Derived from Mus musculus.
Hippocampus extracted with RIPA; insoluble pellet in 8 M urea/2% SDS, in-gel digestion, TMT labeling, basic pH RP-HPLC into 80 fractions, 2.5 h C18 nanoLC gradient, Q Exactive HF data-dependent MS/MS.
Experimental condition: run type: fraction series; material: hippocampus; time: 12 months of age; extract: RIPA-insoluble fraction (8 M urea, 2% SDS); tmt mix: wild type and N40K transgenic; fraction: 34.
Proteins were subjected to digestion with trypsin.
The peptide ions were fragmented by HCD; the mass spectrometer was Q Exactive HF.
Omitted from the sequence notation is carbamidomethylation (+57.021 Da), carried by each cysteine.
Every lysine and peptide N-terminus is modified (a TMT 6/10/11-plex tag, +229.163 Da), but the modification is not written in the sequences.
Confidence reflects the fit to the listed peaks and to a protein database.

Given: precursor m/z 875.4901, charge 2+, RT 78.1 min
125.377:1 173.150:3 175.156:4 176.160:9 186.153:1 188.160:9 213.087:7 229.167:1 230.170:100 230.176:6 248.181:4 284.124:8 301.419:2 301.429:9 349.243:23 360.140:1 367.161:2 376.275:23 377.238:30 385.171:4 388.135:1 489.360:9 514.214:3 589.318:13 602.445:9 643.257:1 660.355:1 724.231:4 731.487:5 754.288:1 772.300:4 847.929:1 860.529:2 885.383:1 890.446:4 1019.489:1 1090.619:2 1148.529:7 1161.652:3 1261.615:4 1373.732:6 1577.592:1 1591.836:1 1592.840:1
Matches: {"FPDATEEELLK": 0.99}
Formula: C74[13C]8H130N14[15N]2O25 | Calculated monoisotopic mass: 1748.9602 Da | Mass error: +3.1 ppm | Explained intensity: 80% | From protein: Ras GTPase-activating-like protein IQGAP2 (Iqgap2, Q3UQ44) | Protein's organism: Mus musculus | Neutral mass: 1748.966 Da | Residues whose order the peaks leave open: P2-D3, T5-E6
Ions assigned:
| m/z | ion |
|---|---|
| 230.170 | tag ion |
| 377.238 | b1 |
| 376.275 | y1 |
| 349.243 | a1 |
| 589.318 | b3 |
| 489.360 | y2 |
| 602.445 | y3 |
| 284.124 | int PDA |
| 1148.529 | b8 |
| 213.087 | int PD |
| 1373.732 | y10 |
| 731.487 | y4 |
| 1261.615 | b9 |
| 890.446 | b6 |
| 385.171 | int PDAT |
| 1161.652 | y8 |
| 514.214 | int PDATE |
| 860.529 | y5 |
| 1090.619 | y7 |
| 660.355 | b4 |
| 388.135 | int EEE |
| 643.257 | int PDATEE |
| 360.140 | int TEE |
| 1019.489 | b7 |